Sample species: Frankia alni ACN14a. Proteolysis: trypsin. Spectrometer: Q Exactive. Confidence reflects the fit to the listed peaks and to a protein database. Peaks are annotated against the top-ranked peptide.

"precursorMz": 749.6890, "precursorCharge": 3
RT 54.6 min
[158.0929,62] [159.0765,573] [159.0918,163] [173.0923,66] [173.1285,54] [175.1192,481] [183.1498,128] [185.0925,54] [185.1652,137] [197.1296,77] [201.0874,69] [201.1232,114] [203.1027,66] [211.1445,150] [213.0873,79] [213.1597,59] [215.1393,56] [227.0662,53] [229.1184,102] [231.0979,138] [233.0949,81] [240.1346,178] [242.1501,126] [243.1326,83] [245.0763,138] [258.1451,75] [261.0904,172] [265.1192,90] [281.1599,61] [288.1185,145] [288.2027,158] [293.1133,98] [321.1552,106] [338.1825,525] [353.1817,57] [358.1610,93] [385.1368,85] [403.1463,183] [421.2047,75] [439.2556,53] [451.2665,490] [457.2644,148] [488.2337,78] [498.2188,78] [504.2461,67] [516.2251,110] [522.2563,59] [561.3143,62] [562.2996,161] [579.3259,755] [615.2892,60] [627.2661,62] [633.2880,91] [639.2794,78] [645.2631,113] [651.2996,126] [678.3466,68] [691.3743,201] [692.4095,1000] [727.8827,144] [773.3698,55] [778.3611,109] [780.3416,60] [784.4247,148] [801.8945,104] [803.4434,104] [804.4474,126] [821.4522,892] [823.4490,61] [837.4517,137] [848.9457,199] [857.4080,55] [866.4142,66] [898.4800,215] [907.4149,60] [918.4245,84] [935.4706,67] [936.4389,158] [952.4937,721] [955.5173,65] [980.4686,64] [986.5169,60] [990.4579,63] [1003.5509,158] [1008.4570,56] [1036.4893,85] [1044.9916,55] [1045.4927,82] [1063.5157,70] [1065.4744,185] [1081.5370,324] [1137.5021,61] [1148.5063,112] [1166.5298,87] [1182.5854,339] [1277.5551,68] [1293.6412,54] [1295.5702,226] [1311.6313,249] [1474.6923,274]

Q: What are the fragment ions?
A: 692.4095 [y5], 821.4522 [y6], 579.3259 [y4], 952.4937 [y7], 159.0765 [b2], 338.1825 [y2], 451.2665 [y3], 175.1192 [y1], 1182.5854 [y9], 1081.5370 [y8], 1474.6923 [y11], 1311.6313 [y10], 1295.5702 [b11], 1065.4744 [b9], 403.1463 [b4], 240.1346 [internal EK-H2O], 261.0904 [internal EM], 562.2996 [y4-NH3], 936.4389 [b8], 288.1185 [b3], 245.0763 [internal ED], 231.0979 [internal ET], 242.1501 [internal LQ], 201.1232 [internal DL-CO], 1148.5063 [b10-H2O], 516.2251 [b5], 321.1552 [y2-NH3], 803.4434 [y6-H2O], 801.8945 [y12++], 229.1184 [internal DL], 293.1133 [internal YE], 358.1610 [internal EDL], 265.1192 [internal YE-CO], 1166.5298 [b10], 1036.4893 [y16-NH3++], 385.1368 [b4-H2O], 918.4245 [b8-H2O], 243.1326 [internal LE], 1045.4927 [y16++ isotope], 233.0949 [internal EM-CO], 213.0873 [internal ET-H2O], 639.2794 [b11-H2O++], 498.2188 [b5-H2O], 488.2337 [a5], 258.1451 [internal EK], 1063.5157 [y8-H2O], 201.0874 [internal AE], 1277.5551 [b11-H2O], 935.4706 [y7-NH3], 173.0923 [internal AE-CO], 203.1027 [internal ET-CO], 866.4142 [y13++], 980.4686 [y15++], 561.3143 [y4-H2O], 627.2661 [b6-H2O], 158.0929 [y1-NH3], 522.2563 [internal KYET], 215.1393 [internal LE-CO], 1044.9916 [y16++], 857.4080 [y13-H2O++], 773.3698 [b7], 227.0662 [internal ED-H2O]

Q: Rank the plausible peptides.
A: SAEDLEKYETEMELQLYR, 99%

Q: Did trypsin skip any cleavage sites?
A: The sequence shows 1: after K7.

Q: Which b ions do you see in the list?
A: b2, b3, b4, b5, b7, b8, b9, b10 and b11.

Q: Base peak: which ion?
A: m/z 692.4095 is identified as y5, representing the last 5 residues (LQLYR), charge 1+.

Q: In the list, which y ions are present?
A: y1, y2, y3, y4, y5, y6, y7, y8, y9, y10, y11, y12, y13, y15 and y16.